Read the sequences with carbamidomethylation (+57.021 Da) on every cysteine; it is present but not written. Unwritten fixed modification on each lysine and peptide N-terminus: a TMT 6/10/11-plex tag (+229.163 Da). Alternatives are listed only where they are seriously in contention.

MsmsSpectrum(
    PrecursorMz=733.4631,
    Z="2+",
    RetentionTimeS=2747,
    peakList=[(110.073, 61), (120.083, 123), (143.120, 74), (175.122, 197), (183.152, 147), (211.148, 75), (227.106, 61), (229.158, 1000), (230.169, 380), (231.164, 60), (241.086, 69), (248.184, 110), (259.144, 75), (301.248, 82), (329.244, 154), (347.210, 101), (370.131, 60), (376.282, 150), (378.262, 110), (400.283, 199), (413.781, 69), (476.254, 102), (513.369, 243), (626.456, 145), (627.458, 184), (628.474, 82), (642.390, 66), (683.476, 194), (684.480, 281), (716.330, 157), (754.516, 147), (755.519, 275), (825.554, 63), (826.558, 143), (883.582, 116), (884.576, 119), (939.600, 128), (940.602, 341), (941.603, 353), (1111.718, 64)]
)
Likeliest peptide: VAILGAAGGIGQPL
Match confidence: 0.99
Calculated monoisotopic mass: 1464.8867 Da
Matched intensity: 37%
Order taken from the database: I10-Q12, P13-L14
Annotated peaks: 229.16 [y2], 329.24 [b1], 400.28 [b2], 513.37 [b3], 626.46 [b4], 683.48 [b5], 754.52 [b6], 825.55 [b7], 939.60 [b9], 211.15 [y2-H2O], 301.25 [a1]

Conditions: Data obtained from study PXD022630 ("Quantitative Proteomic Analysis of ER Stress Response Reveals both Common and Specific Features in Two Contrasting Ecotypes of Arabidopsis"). This sample is of Arabidopsis thaliana origin. The sample: material: whole seedlings. Enzyme: trypsin. Spectra were recorded on Q Exactive using HCD fragmentation.